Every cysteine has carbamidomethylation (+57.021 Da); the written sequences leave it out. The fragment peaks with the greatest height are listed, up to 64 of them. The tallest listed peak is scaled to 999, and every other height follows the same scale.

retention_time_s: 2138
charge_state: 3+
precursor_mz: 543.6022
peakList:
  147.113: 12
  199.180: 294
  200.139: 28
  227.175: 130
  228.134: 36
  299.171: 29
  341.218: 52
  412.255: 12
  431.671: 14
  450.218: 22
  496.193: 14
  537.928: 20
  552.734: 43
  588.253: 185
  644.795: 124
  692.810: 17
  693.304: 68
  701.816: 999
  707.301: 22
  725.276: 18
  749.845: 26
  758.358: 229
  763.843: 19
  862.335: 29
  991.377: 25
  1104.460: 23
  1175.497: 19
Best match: LLNLALEHCDSSEK, 99%
Chemical formula: C68H113N19O25S
Calculated monoisotopic mass: 1627.7876 Da
Bonds covered: 10 of 13
Observed mass: 1627.785 Da
Assigned peaks: y1 at 147.113, a2 at 199.180, internal-LN-CO at 200.139, b2 at 227.175, internal-LN at 228.134, internal-NLA at 299.171, b3 at 341.218, internal-LNLA at 412.255, y7²⁺ at 431.671, y4 at 450.218, y8²⁺ at 496.193, p-NH3³⁺ at 537.928, y9²⁺ at 552.734, y10²⁺ at 588.253, y11²⁺ at 644.795, y12-H2O²⁺ at 692.810, y12-NH3²⁺ at 693.304, y12²⁺ at 701.816, y6 at 725.276, y13-NH3²⁺ at 749.845, y13²⁺ at 758.358, y7 at 862.335, y8 at 991.377, y9 at 1104.460, y10 at 1175.497

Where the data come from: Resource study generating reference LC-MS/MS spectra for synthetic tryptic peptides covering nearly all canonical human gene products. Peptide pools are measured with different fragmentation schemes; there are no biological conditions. Sample details: run type: standard. Fragmentation was done with HCD. Material: synthetic peptides.